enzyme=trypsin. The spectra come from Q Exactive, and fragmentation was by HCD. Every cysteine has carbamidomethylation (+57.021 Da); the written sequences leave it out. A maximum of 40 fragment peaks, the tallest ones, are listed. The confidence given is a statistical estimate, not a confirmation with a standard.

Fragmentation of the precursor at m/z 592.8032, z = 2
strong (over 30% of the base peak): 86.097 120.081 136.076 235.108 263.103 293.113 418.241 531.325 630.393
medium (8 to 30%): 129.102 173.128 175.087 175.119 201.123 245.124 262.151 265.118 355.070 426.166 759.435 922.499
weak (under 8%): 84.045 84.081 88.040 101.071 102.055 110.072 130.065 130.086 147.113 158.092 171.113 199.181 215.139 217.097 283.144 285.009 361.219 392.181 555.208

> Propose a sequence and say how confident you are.
DFYEVLGVSR
Match probability: 0.99

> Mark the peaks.
84.045 (imm E-H2O); 86.097 (imm L/I); 88.040 (a1); 102.055 (imm E); 120.081 (imm F); 136.076 (imm Y); 158.092 (y1-NH3); 171.113 (LG internal); 175.119 (y1); 235.108 (a2); 245.124 (y2-NH3); 262.151 (y2); 263.103 (b2); 265.118 (YE-CO internal); 293.113 (YE internal); 361.219 (y3); 392.181 (YEV internal); 418.241 (y4); 426.166 (b3); 531.325 (y5); 555.208 (b4); 630.393 (y6); 759.435 (y7); 922.499 (y8)

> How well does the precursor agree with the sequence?
From the calculated m/z, 592.8009, an error of +3.8 ppm follows.

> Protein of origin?
Chaperone protein DnaJ (dnaJ, B6EKA0), residues 5 to 14.

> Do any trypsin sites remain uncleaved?
Missed cleavages: none.

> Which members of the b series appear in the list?
b2, b3 and b4.